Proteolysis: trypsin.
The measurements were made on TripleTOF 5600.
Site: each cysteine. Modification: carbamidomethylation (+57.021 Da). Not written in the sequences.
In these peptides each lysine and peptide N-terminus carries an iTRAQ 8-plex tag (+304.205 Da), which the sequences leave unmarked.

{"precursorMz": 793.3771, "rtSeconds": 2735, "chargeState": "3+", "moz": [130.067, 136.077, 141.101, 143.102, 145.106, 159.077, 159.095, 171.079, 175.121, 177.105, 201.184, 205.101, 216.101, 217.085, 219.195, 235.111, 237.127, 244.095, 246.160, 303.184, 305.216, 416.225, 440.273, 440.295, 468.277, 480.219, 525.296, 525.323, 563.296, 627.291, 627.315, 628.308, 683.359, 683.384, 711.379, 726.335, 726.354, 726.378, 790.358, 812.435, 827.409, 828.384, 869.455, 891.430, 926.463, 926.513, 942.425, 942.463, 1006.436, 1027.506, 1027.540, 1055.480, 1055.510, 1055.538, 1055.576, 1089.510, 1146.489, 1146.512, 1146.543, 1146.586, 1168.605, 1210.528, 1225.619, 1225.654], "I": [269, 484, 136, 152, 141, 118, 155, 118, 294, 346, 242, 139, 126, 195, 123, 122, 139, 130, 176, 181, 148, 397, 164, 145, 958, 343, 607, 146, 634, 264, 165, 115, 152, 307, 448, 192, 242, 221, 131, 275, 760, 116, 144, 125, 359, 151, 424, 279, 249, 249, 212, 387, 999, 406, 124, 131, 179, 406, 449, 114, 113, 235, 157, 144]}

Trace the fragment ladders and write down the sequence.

A precursor at m/z 793.3771 with charge 3+ means a neutral mass of 2377.109 Da.

The y ladder begins at 19.018 (water plus a proton) and is read from the C-terminus:
y1 175.121: +156.103 = R
y2 246.160: +71.039 = A
y4 480.219: +234.059 = perhaps M(+15.99) + S (order unknown)
y5 627.291: +147.072 = F
y6 790.358: +163.067 = Y
y8 1006.436: +216.078 = perhaps D + T, or E + S (order unknown)
y10 1210.528: +204.092 = perhaps F + G (order unknown)
Step from the last y ion to MH+: 1167.59 = unidentified residues

From the N-terminus, the b series, with one proton (1.007) as its origin:
b1 468.277: +467.270 = Y with the terminal +304.21
b2 525.296: +57.019 = G
b3 711.379: +186.083 = W
b4 812.435: +101.056 = T
b5 869.455: +57.020 = G
b6 926.463: +57.008 = G
b7 1055.510: +129.047 = E
b8 1168.605: +113.095 = L/I
b9 1225.619: +57.014 = G

Joining the ladders at b 1225.619 and y 1006.436: 147.07 = F

Putting the steps together: YGWTGGELGF(216.078 Da)YF(234.059 Da)AR. This is not a full sequence. L = Leu or Ile.

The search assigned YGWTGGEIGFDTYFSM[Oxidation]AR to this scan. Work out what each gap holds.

216.078 Da is DT, whose residues add up to 216.075.
234.059 Da is SM[Oxidation], whose residues add up to 234.067.
Total: 2377.099 Da calculated, 2377.109 Da from the precursor.

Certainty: 99%
Assignments:
mz,ion
1055.510,b7
468.277,b1
827.409,y7-64
563.296,y5-64
525.296,b2
136.077,Imm-Y
711.379,b3
416.225,y4-64
926.463,b6
480.219,y4
683.384,a3
175.121,y1
812.435,b4
627.291,y5
1006.436,y8
1210.528,y10
246.160,y2
440.273,a1
1225.619,b9
159.095,Imm-W
305.216,whole tag
869.455,b5
1089.510,y9-64
790.358,y6
244.095,internal-GGE
216.101,internal-TGG
159.077,internal-TG
1168.605,b8